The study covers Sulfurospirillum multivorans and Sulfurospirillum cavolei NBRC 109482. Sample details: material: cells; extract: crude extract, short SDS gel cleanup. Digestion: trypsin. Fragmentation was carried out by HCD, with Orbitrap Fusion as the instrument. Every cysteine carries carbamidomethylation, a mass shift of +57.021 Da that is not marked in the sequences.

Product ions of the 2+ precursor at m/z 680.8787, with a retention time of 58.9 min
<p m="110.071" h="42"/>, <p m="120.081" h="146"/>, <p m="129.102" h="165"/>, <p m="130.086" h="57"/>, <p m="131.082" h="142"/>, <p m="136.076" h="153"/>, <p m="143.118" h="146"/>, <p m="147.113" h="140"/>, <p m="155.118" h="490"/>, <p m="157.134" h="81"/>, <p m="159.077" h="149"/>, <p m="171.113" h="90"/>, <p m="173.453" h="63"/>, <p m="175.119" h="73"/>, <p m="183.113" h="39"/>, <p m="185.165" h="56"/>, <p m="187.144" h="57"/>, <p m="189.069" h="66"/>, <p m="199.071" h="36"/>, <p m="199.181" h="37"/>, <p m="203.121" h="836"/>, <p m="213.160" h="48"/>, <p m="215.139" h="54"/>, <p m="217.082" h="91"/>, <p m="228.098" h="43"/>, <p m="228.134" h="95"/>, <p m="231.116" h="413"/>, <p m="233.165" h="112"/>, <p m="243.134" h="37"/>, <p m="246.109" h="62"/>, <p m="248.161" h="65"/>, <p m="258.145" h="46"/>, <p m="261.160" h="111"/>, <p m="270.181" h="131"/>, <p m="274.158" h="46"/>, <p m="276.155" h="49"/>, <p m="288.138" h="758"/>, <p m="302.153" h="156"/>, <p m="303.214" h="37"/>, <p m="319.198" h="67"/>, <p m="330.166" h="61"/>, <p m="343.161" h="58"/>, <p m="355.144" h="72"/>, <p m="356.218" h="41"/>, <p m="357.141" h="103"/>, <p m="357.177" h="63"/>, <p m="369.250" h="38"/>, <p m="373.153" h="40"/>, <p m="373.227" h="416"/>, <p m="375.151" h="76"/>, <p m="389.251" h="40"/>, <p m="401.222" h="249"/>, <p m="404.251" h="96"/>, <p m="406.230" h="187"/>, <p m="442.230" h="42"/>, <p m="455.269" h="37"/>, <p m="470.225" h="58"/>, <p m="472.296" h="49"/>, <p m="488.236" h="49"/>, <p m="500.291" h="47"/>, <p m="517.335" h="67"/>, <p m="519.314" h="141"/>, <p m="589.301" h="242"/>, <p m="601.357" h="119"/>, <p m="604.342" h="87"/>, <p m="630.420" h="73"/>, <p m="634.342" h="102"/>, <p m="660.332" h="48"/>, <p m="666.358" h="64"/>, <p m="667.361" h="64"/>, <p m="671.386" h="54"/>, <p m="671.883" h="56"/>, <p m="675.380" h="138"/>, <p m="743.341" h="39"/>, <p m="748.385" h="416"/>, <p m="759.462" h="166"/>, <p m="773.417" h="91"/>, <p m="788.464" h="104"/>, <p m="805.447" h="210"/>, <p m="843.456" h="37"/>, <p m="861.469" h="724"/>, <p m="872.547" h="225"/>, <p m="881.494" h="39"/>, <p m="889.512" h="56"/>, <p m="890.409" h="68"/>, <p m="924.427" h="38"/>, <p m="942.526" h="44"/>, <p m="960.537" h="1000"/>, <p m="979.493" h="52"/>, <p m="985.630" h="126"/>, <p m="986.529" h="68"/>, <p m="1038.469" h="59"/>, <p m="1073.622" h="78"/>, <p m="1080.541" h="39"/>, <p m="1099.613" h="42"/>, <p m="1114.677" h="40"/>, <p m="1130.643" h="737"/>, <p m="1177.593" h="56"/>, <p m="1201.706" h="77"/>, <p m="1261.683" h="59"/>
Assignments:
147.113 y1 +K
248.161 y2 +T
319.198 y3 +A
406.230 y4 +S
519.314 y5 +L
634.342 y6 +D
748.385 y7 +N
861.469 y8 +L
960.537 y9 +V
1073.622 y10 +I
1130.643 y11 +G
1261.683 y12 +M
231.116 b2 +VM
288.138 b3 +G
401.222 b4 +I
500.291 b5 +V
129.102 y1-H2O
130.086 y1-NH3
843.456 y8-H2O
942.526 y9-H2O
203.121 a2
373.227 a4
472.296 a5
131.082 int(SA-CO)
143.118 int(GI-CO)
159.077 int(SA)
171.113 int(GI)
185.165 int(IV-CO)
189.069 int(MG)
213.160 int(IV)
228.134 int(LN)
270.181 int(GIV)
302.153 int(MGI)
343.161 int(LND)
442.230 int(VLND)
Candidate: VMGIVLNDLSATK
Certainty: confident
Modified residues: none
Molecular formula: C59H105N15O19S
Share of listed intensity explained: 60%
Cleavages seen: 12 of 12
Protein match: Dynamin-like domain-containing protein (SMUL_0553, A0AA86DXA7)
Protein's organism: Sulfurospirillum multivorans
Precursor neutral mass: 1359.743 Da
Residues the ladder does not order: none